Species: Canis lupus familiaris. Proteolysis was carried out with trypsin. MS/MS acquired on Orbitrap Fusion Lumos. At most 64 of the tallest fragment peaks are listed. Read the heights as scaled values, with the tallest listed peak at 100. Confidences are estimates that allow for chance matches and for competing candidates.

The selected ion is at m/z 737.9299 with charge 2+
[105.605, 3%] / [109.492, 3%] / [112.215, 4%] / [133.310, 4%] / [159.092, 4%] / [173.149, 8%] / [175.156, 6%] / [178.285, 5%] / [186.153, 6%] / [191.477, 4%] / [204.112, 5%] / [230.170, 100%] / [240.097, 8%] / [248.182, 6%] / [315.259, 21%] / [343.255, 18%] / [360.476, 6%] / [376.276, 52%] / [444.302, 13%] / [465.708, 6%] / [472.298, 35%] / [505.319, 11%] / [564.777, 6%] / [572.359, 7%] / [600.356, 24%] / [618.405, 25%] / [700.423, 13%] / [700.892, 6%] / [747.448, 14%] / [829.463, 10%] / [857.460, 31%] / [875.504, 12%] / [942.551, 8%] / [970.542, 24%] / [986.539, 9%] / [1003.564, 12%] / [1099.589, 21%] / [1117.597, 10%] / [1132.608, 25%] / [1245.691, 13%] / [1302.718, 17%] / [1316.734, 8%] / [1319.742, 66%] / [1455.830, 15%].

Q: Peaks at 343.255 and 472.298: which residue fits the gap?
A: For a gap of 129.043, the match is glutamate (E), with residue mass 129.043.

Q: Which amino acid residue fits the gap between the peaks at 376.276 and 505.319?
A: The step is 129.043; glutamate (E) has residue mass 129.043 and matches it.

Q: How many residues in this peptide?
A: It has 8 residues.

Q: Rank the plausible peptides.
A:
1. (+229.16)-LEQQELEK(+229.16), probability 0.99

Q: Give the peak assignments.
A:
whole tag: 230.170
a1: 315.259
b1: 343.255
y1: 376.276
a2: 444.302
b2: 472.298
y2: 505.319
a3: 572.359
b3: 600.356
y3: 618.405
y4: 747.448
a5: 829.463
b5: 857.460
y5: 875.504
a6: 942.551
b6: 970.542
y6-NH3: 986.539
y6: 1003.564
b7: 1099.589
y7: 1132.608

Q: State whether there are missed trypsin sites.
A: Zero missed sites.

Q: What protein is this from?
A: Family with sequence similarity 107 member B (A0A8C0Q1G1), residues 267 to 274; number of other genes with the same peptide: 7.